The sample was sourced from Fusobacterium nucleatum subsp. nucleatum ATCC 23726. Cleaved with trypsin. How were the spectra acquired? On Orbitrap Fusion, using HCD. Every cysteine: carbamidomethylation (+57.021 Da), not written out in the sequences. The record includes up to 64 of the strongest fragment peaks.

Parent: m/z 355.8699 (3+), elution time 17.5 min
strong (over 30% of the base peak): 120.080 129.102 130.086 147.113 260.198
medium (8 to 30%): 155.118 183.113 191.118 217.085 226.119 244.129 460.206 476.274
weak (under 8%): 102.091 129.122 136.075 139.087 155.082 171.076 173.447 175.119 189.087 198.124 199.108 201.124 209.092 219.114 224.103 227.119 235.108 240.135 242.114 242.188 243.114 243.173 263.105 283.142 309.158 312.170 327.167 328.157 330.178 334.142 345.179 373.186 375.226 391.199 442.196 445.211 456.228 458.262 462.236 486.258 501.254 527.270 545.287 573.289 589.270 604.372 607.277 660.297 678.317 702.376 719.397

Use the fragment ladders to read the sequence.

Precursor record: m/z 355.8699 | charge 3+ | neutral mass 1064.588 Da.

The y series goes from the C-terminus, and its starting value is water plus a proton (19.018):
y1 147.113: +128.095 = K
y2 260.198: +113.085 = L/I
y3 375.226: +115.028 = D
y4 476.274: +101.048 = T
y5 604.372: +128.098 = K
y6 719.397: +115.025 = maybe D
From: last y ion; to: whole peptide (MH+); difference: 346.20 = an open gap

Reading, N- to C-terminus: (346.20 Da)(115.025 Da)KTDLK (unresolved stretches are given as masses). Leu and Ile weigh the same, so both are written L.

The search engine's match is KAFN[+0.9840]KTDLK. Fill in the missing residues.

346.20 Da is KAF, whose residues add up to 346.200.
115.025 Da is N[+0.9840], whose residues add up to 115.027.
Its calculated mass is 1064.587 Da, and the precursor gives 1064.588.

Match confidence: 0.98
Fragment assignments:
mz,ion
129.102,y1-H2O
120.080,imm(F)
147.113,y1
130.086,y1-NH3
260.198,y2
191.118,AF-CO internal
183.113,b2-NH3
244.129,N[+0.9840]K internal
476.274,y4
460.206,N[+0.9840]KTD internal
375.226,y3
345.179,N[+0.9840]KT internal
719.397,y6
445.211,b4-NH3
263.105,FN[+0.9840] internal
604.372,y5
235.108,FN[+0.9840]-CO internal
242.188,y2-H2O
219.114,AF internal
462.236,b4
458.262,y4-H2O
327.167,N[+0.9840]KT-H2O internal
702.376,y6-NH3
391.199,FN[+0.9840]K internal
243.173,y2-NH3
334.142,AFN[+0.9840] internal